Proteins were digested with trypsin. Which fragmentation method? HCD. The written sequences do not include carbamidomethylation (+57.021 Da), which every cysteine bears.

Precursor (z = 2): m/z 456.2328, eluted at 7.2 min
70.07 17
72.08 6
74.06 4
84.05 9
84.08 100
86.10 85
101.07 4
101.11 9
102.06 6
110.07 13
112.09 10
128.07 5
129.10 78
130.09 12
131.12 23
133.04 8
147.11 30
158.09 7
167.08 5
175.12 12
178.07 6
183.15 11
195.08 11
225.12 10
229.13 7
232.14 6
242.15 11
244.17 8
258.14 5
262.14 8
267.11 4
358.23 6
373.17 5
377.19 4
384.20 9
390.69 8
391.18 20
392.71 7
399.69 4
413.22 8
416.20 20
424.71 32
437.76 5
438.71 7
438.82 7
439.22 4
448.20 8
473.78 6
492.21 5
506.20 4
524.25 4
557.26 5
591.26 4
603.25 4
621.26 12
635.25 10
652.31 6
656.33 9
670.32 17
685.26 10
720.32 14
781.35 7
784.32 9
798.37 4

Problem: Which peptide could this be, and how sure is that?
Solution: LQEQHEK
Certainty: fairly high

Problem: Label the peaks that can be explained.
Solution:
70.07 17 unknown
72.08 6 unknown
74.06 4 unknown
84.05 9 imm E-H2O
84.08 100 imm K-NH3
86.10 85 imm L/I
101.07 4 imm Q
101.11 9 imm K
102.06 6 imm E
110.07 13 imm H
112.09 10 unknown
128.07 5 unknown
129.10 78 y1-H2O
130.09 12 y1-NH3
131.12 23 unknown
133.04 8 unknown
147.11 30 y1
158.09 7 unknown
167.08 5 unknown
175.12 12 unknown
178.07 6 unknown
183.15 11 unknown
195.08 11 unknown
225.12 10 b2-NH3
229.13 7 unknown
232.14 6 unknown
242.15 11 b2
244.17 8 unknown
258.14 5 y2-H2O
262.14 8 unknown
267.11 4 unknown
358.23 6 unknown
373.17 5 unknown
377.19 4 unknown
384.20 9 unknown
390.69 8 y6-H2O(2+)
391.18 20 y6-NH3(2+)
392.71 7 unknown
399.69 4 y6(2+)
413.22 8 y3
416.20 20 unknown
424.71 32 unknown
437.76 5 unknown
438.71 7 unknown
438.82 7 unknown
439.22 4 unknown
448.20 8 unknown
473.78 6 unknown
492.21 5 unknown
506.20 4 unknown
524.25 4 y4-NH3
557.26 5 unknown
591.26 4 unknown
603.25 4 unknown
621.26 12 unknown
635.25 10 unknown
652.31 6 y5-H2O
656.33 9 unknown
670.32 17 y5
685.26 10 unknown
720.32 14 unknown
781.35 7 y6-NH3
784.32 9 unknown
798.37 4 y6

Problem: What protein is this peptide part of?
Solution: Golgin subfamily A member 8N (GOLGA8N, F8WBI6), residues 357 to 363; number of other genes with the same peptide: 3.

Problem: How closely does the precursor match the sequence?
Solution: Using the theoretical m/z of 456.2327, one obtains an error of +0.2 ppm.

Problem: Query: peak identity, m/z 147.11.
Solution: m/z 147.11 is identified as y1, representing the last residue (K), charge 1+.

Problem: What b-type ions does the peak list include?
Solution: b2.